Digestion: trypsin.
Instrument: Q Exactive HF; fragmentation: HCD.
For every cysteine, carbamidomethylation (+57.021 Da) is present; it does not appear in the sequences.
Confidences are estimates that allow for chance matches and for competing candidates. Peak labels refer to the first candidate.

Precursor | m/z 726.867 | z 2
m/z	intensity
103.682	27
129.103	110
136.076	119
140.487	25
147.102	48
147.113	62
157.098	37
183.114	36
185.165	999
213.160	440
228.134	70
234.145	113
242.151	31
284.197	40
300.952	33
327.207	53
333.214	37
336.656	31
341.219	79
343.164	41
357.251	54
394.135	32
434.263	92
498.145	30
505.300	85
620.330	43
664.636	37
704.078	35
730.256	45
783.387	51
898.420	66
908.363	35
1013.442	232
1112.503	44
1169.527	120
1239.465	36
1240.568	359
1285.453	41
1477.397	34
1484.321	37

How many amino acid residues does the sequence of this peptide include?
Its length is 14 residues.

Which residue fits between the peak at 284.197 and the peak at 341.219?
Gap of 57.022 observed, consistent with residue mass 57.021 for glycine (G).

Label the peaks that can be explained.
y1 = 147.113 | y2 = 234.145 | y3 = 333.214 | y4 = 434.263 | y5 = 505.300 | y6 = 620.330 | y7 = 783.387 | y8 = 898.420 | y9 = 1013.442 | y10 = 1112.503 | y11 = 1169.527 | y12 = 1240.568 | b2 = 213.160 | b3 = 284.197 | b4 = 341.219 | y1-H2O = 129.103 | a2 = 185.165 | internal GV = 157.098 | internal AGV = 228.134 | internal IAG = 242.151 | internal AGVD = 343.164 | imm Y = 136.076

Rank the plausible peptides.
VIAGVDDYDATVSK
Conf.: 99%

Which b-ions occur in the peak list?
b2, b3 and b4.

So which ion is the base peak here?
The signal at m/z 185.165 is annotated a2: the first 2 residues (VI), charge 1+, minus CO.

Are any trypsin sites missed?
No.

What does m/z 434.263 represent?
The peak at m/z 434.263 is assigned to y4, which represents the last 4 residues (TVSK), charge 1+.